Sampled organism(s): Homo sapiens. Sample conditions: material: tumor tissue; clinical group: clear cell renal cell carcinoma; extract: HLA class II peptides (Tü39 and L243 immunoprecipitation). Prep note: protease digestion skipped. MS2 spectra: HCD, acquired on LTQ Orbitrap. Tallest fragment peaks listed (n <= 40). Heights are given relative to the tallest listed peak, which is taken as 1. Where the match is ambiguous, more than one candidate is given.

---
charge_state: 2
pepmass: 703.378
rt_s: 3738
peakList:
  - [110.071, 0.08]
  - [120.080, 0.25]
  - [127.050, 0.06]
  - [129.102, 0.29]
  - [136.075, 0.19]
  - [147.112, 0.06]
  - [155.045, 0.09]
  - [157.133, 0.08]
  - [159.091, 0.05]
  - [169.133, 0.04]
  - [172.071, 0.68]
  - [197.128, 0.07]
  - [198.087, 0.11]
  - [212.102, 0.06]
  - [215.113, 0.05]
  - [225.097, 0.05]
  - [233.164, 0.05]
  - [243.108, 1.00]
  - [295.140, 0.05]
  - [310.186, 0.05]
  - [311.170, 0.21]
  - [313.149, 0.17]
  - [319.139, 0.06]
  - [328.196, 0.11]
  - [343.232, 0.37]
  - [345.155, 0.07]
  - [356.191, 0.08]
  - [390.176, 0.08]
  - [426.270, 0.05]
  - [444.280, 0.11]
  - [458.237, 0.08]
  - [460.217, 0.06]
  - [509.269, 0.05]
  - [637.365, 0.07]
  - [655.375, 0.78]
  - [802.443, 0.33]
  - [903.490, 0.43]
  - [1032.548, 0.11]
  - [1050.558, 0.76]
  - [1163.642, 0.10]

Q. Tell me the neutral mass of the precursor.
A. 1404.741 Da, the result of (m/z minus 1.00728) times 2.

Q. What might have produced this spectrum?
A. GNAIFTFPNTPVK, probability 99%

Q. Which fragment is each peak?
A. {"imm(F)": 120.08, "y1-H2O": 129.10, "y1": 147.11, "b2-NH3": 155.05, "int PV-CO": 169.13, "b2": 172.07, "int PV": 197.13, "int PN": 212.10, "a3": 215.11, "b3-H2O": 225.10, "b3": 243.11, "int PNT-H2O": 295.14, "int PNT": 313.15, "a4": 328.20, "y3": 343.23, "b4": 356.19, "y4-H2O": 426.27, "y4": 444.28, "int TFPN": 460.22, "int PNTPV": 509.27, "y6-H2O": 637.37, "y6": 655.38, "y7": 802.44, "y8": 903.49, "y9-H2O": 1032.55, "y9": 1050.56, "y10": 1163.64}

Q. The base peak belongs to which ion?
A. That peak, m/z 243.108, is b3: the first 3 residues (GNA), charge 1+.

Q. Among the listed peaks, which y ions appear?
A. y1, y3, y4, y6, y7, y8, y9 and y10.